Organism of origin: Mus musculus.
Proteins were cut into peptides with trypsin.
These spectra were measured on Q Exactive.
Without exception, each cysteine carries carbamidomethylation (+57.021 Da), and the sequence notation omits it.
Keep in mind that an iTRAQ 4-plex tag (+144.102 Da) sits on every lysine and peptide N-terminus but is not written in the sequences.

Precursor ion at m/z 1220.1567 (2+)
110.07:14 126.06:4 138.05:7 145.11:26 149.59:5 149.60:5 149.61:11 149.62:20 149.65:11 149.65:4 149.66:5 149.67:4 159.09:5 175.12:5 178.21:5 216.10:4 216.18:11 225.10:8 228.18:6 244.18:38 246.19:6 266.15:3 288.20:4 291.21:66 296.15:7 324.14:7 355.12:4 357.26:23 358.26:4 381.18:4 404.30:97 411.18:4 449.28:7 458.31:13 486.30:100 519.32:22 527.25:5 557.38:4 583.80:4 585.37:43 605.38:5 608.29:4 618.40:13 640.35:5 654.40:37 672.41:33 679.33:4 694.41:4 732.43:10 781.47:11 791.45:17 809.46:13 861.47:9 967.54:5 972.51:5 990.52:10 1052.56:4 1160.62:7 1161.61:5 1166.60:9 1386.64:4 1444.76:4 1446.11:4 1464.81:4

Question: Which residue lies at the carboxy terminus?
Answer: Lysine [K].

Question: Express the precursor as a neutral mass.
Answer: With 1.00728 as the proton mass, (m/z − 1.00728) × 2 = 2438.299 Da.

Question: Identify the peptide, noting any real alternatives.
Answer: VIEVSHWGNIAVEENVDLK (almost certain, 99%)

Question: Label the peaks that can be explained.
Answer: [(110.07, "imm H"), (145.11, "whole tag"), (159.09, "imm W"), (216.18, "a1"), (225.10, "int SH"), (244.18, "b1"), (291.21, "y1"), (296.15, "int HW-CO"), (324.14, "int HW"), (357.26, "b2"), (404.30, "y2"), (411.18, "int SHW"), (458.31, "a3"), (486.30, "b3"), (519.32, "y3"), (557.38, "a4"), (583.80, "b9++"), (585.37, "b4"), (618.40, "y4"), (640.35, "b10++"), (654.40, "b5-H2O"), (672.41, "b5"), (732.43, "y5"), (781.47, "a6"), (791.45, "b6-H2O"), (809.46, "b6"), (861.47, "y6"), (972.51, "y7-H2O"), (990.52, "y7"), (1052.56, "b8"), (1160.62, "y9"), (1166.60, "b9"), (1444.76, "y12")]

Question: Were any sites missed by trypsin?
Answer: It has none.